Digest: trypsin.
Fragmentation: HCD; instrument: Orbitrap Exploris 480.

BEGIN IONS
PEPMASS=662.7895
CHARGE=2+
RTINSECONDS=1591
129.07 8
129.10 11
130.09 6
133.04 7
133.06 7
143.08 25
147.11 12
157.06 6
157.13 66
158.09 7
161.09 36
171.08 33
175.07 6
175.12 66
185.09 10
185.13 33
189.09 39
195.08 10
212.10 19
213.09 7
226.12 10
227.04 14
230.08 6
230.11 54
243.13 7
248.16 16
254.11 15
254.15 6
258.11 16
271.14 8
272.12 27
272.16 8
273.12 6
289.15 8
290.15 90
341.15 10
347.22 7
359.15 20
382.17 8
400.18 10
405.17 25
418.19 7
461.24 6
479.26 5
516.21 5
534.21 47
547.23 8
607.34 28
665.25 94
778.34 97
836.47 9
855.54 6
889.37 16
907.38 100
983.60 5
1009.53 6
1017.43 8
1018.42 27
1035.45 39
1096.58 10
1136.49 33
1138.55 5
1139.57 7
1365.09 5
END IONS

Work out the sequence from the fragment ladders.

The precursor appears at m/z 662.7895 with charge 2+; its neutral mass is 1323.564 Da.

For the y series, read from the C-terminus and start from water plus a proton (19.018):
y1 175.12: +156.10 = R
y2 290.15: +115.03 = D
y3 405.17: +115.02 = D
y4 534.21: +129.04 = E
y5 665.25: +131.04 = M
y6 778.34: +113.09 = L/I
y7 907.38: +129.04 = E
y9 1136.49: +229.11 = a gap that fits Q + T (order open)
Mass difference, last y ion to MH+: 188.08 = a gap that fits G + M, or S + T (order open)

Reading the b ions from the N-terminus, with a proton (1.007) as the start:
b2 189.09: +188.08 = a gap that fits S + T (order open)
b4 418.19: +229.10 = a gap that fits Q + T (order open)
b5 547.23: +129.04 = E

What the steps support is (188.08 Da)(229.10 Da)ELMEDDR; they leave the rest open. L = Leu or Ile.

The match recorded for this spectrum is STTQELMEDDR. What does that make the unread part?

188.08: ST, 188.080 by calculation
229.10: TQ, 229.106 by calculation
The whole peptide comes to 1323.561 Da, against 1323.564 measured.

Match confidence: confident, 99%
Marked peaks: y1-NH3 158.09 | a2 161.09 | b2-H2O 171.08 | y1 175.12 | b2 189.09 | TQ-H2O internal 212.10 | TQ internal 230.11 | EL internal 243.13 | QE internal 258.11 | b3-H2O 272.12 | y2 290.15 | TQE-H2O internal 341.15 | TQE internal 359.15 | b4-H2O 400.18 | y3 405.17 | b4 418.19 | y4-H2O 516.21 | y4 534.21 | b5 547.23 | y5 665.25 | y6 778.34 | y7-H2O 889.37 | y7 907.38 | y9 1136.49